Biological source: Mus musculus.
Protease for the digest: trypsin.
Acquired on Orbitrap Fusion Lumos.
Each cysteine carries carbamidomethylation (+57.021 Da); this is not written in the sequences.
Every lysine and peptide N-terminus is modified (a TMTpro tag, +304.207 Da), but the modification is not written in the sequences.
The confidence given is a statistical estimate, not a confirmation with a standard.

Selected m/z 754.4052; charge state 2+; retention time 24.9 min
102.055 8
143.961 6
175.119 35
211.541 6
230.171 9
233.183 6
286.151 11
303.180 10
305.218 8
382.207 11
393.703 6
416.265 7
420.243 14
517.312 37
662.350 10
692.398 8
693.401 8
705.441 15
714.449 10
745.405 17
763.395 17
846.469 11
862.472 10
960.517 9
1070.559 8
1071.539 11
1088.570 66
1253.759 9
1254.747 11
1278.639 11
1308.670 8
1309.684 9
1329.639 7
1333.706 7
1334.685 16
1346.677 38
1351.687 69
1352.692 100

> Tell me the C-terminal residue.
Arginine (R).

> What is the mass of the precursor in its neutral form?
Evaluating 2 × (m/z − 1.00728) gives 1506.796 Da.

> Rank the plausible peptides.
DQNTVETLQR (prob. 0.99)

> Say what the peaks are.
Imm-E = 102.055, y1 = 175.119, y2-NH3 = 286.151, y2 = 303.180, cleaved tag = 305.218, y3 = 416.265, b1 = 420.243, y4 = 517.312, b3 = 662.350, prec-H2O++ = 745.405, b4 = 763.395, y7 = 846.469, b5 = 862.472, y8 = 960.517, y9-H2O = 1070.559, y9-NH3 = 1071.539, y9 = 1088.570, b9 = 1333.706

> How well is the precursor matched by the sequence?
Theoretical m/z 754.4054; mass error -0.3 ppm.

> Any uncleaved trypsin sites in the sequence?
None present.

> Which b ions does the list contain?
b1, b3, b4, b5 and b9.